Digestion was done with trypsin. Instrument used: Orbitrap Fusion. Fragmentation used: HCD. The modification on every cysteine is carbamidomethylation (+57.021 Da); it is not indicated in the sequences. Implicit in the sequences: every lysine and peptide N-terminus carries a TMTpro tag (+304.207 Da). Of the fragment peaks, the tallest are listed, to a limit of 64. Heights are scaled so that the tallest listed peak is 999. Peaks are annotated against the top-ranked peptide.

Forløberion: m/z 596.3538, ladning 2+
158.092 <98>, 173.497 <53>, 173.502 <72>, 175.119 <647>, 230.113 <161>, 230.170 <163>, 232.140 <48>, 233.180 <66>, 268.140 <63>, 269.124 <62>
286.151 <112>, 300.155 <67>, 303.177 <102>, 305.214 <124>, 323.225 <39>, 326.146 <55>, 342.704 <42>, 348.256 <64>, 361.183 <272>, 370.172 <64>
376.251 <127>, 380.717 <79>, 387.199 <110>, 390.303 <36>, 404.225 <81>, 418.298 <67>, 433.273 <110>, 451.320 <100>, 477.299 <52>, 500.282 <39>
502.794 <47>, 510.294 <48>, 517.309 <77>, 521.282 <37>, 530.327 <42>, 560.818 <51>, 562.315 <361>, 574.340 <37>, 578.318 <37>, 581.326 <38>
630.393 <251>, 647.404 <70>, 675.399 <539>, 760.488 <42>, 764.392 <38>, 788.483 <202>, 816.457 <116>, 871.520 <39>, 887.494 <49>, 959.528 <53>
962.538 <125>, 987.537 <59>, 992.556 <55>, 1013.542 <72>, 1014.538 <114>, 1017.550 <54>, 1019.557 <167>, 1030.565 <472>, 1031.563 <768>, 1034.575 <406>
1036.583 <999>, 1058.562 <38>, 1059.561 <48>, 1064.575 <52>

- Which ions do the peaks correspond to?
  * 175.119 = y1
* 303.177 = y2
* 404.225 = y3
* 517.309 = y4
* 630.393 = y5
* 433.273 = b1
* 562.315 = b2
* 675.399 = b3
* 788.483 = b4
* 158.092 = y1-NH3
* 286.151 = y2-NH3
* 387.199 = y3-NH3
* 500.282 = y4-NH3
* 871.520 = b5-H2O
* 647.404 = a3
* 760.488 = a4
* 305.214 = whole tag

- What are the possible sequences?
  1. QELLTQR, 99%

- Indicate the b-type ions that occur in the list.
  b1, b2, b3 and b4.

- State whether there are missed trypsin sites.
  It has none.

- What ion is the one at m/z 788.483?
  The peak at m/z 788.483 is b4: the first 4 residues (QELL), charge 1+.

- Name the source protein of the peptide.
  Intersectin-1 (Itsn1, Q9WVE9), residues 454 to 460.